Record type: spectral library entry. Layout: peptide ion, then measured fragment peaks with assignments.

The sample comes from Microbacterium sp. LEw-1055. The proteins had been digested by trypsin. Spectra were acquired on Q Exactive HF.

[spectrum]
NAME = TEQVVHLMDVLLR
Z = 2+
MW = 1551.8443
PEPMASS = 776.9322
996.5634/100 y8,120.0813/83,212.8626/61,359.1540/55 b3,175.1186/38 y1
859.5063/31 y7,247.1438/26,219.1495/22,458.2218/21 b4,746.4247/20 y6
231.0975/18 b2,203.1033/18 a2,212.8411/18,1095.6276/18 y9,500.3475/17 y4
200.1395/16
Probability correct: 99%

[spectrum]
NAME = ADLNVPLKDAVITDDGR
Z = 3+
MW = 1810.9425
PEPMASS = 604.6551
232.1401/100 y2,563.2439/54 y5,129.1024/53,676.3270/46 y6,347.1670/36 y3
183.1494/33 int PL-CO,228.1349/31 int LN,462.1952/23 y4,961.4493/21 y9,624.3688/21 int PLKDAV
141.0658/19,158.0920/18 y1-NH3,187.0718/16 b2,175.1190/11 y1,846.4376/10 y8
525.3018/9 int PLKDA,339.2383/9 int PLK,775.3892/9 y7,215.1137/9 y2-NH3,1037.5577/8 b10
201.1236/7,136.0759/7,211.1447/7 int PL,454.2641/7 int PLKD,513.2679/6 b5
162.6356/5,300.1530/5 b3,1482.7308/5
Probability correct: 99%

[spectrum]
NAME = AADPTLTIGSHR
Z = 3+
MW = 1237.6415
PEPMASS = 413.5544
115.0868/100 a2,86.0971/90 imm(L/I),456.2303/54 y4,143.0814/53 b2,670.3637/45 y6
175.1191/40 y1,569.3138/30 y5,181.0969/29 int PT-H2O,187.1438/24 int TL-CO,199.1079/23 int PT
783.4471/22 y7,296.1245/21 int DPT-H2O,171.1127/21 int IG,314.1344/18 int DPT,185.0927/14 int DP-CO
110.0719/13 imm(H),884.4943/13 y8,215.1396/11 int TL,213.0872/10 int DP,294.1808/6
395.2281/6,258.1078/6 b3,213.3103/5,157.1336/5,439.2090/5 y4-NH3
158.0921/5 y1-NH3,141.0663/5,399.2110/4 y3,570.3095/4,301.1397/3
382.1930/3,295.1491/3 y2-NH3,282.1175/3 int GSH,185.1288/3,186.1260/3
Probability correct: 99%

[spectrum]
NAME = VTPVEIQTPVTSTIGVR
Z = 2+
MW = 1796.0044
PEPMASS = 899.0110
326.1710/100 int PVE,929.5417/88 y9,169.1336/78 int PV-CO,197.1287/73 int PV,1030.5867/44 y10
1158.6550/44 y11,1271.7302/33 y12,439.2536/27 int PVEI,1400.7684/25 y13,280.1659/22 b3-H2O
175.1198/22 y1,298.1762/18 b3,411.2585/10,213.3557/10,1596.8898/9 y15
201.1233/9 b2,1141.6208/8 y11-NH3,733.4145/8 y7,427.2207/8 int TPVE,567.3176/8 int PVEIQ
986.5585/8,632.3606/7 y6,225.1235/6,668.3571/6 int PVEIQT,331.2103/6 y3
214.0104/5
Probability correct: 99%